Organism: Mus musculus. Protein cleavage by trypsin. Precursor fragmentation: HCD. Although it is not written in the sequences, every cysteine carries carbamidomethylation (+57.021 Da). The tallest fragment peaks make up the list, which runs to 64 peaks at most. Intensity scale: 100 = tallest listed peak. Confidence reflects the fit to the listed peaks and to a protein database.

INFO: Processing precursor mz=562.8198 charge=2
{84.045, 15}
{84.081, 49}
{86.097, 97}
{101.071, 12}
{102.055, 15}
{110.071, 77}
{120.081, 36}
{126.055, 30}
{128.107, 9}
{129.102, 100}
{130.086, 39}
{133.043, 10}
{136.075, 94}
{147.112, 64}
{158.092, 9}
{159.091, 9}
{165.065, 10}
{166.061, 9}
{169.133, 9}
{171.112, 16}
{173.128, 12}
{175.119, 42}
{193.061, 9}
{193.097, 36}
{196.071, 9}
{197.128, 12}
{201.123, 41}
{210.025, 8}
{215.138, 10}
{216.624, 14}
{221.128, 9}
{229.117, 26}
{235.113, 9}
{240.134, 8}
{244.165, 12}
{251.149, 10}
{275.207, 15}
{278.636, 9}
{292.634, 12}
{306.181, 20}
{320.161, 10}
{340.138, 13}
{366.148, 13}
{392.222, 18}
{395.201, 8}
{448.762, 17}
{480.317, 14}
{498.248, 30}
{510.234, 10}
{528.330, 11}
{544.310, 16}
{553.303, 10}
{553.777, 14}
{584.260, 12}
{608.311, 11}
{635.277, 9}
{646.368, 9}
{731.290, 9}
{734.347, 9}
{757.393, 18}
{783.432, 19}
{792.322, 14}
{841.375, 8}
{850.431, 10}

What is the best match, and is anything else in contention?
DIIHELEKK - 99%

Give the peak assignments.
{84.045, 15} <immonium E-H2O>
{84.081, 49} <immonium K-NH3>
{86.097, 97} <immonium L/I>
{101.071, 12} <?>
{102.055, 15} <immonium E>
{110.071, 77} <immonium H>
{120.081, 36} <?>
{126.055, 30} <?>
{128.107, 9} <?>
{129.102, 100} <y(1)-H2O>
{130.086, 39} <y(1)-NH3>
{133.043, 10} <?>
{136.075, 94} <?>
{147.112, 64} <y(1)>
{158.092, 9} <?>
{159.091, 9} <?>
{165.065, 10} <?>
{166.061, 9} <?>
{169.133, 9} <?>
{171.112, 16} <?>
{173.128, 12} <?>
{175.119, 42} <?>
{193.061, 9} <?>
{193.097, 36} <?>
{196.071, 9} <?>
{197.128, 12} <?>
{201.123, 41} <a(2)>
{210.025, 8} <?>
{215.138, 10} <?>
{216.624, 14} <?>
{221.128, 9} <?>
{229.117, 26} <b(2)>
{235.113, 9} <?>
{240.134, 8} <b(4)^2>
{244.165, 12} <?>
{251.149, 10} <?>
{275.207, 15} <y(2)>
{278.636, 9} <?>
{292.634, 12} <?>
{306.181, 20} <?>
{320.161, 10} <?>
{340.138, 13} <?>
{366.148, 13} <?>
{392.222, 18} <y(6)^2>
{395.201, 8} <?>
{448.762, 17} <y(7)^2>
{480.317, 14} <?>
{498.248, 30} <?>
{510.234, 10} <?>
{528.330, 11} <?>
{544.310, 16} <?>
{553.303, 10} <?>
{553.777, 14} <?>
{584.260, 12} <?>
{608.311, 11} <b(5)>
{635.277, 9} <?>
{646.368, 9} <y(5)>
{731.290, 9} <?>
{734.347, 9} <?>
{757.393, 18} <?>
{783.432, 19} <y(6)>
{792.322, 14} <?>
{841.375, 8} <?>
{850.431, 10} <b(7)>

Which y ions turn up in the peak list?
y1, y2, y5, y6 and y7.

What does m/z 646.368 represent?
What appears at m/z 646.368 is y(5), namely the last 5 residues (ELEKK), charge 1+.

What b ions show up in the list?
b2, b4, b5 and b7.